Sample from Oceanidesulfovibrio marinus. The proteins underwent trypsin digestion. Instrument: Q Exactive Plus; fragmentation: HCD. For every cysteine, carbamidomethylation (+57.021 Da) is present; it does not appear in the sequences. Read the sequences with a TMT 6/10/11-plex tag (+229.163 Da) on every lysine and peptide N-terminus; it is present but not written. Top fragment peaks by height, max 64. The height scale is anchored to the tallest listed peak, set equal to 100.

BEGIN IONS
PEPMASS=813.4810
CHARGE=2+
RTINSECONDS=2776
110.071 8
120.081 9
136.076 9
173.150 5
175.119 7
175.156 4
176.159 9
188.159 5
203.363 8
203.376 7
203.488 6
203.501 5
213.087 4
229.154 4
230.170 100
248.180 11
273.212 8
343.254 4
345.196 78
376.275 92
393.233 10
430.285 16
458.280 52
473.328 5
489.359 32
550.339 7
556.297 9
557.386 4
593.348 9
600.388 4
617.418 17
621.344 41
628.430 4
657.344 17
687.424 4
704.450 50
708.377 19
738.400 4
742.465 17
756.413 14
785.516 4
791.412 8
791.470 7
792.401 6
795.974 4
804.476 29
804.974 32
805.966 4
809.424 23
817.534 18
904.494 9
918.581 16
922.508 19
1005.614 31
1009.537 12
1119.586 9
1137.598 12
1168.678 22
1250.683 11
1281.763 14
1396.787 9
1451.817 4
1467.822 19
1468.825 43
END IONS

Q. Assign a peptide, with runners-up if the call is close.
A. DLYSTISQLK
Match confidence: firm

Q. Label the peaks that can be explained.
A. [(136.076, "immonium Y"), (230.170, "whole tag"), (345.196, "b1"), (376.275, "y1"), (430.285, "a2"), (458.280, "b2"), (489.359, "y2"), (593.348, "a3"), (600.388, "y3-NH3"), (617.418, "y3"), (621.344, "b3"), (687.424, "y4-NH3"), (704.450, "y4"), (708.377, "b4"), (791.412, "b5-H2O"), (804.476, "precursor-H2O(2+)"), (804.974, "precursor-H2O(2+) 13C"), (809.424, "b5"), (817.534, "y5"), (904.494, "b6-H2O"), (918.581, "y6"), (922.508, "b6"), (1005.614, "y7"), (1009.537, "b7"), (1119.586, "b8-H2O"), (1137.598, "b8"), (1168.678, "y8"), (1250.683, "b9"), (1281.763, "y9")]

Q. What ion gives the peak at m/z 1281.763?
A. The peak at m/z 1281.763 comes from y9, that is, the last 9 residues (LYSTISQLK), charge 1+.

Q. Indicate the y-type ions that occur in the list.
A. y1, y2, y3, y4, y5, y6, y7, y8 and y9.

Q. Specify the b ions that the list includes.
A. b1, b2, b3, b4, b5, b6, b7, b8 and b9.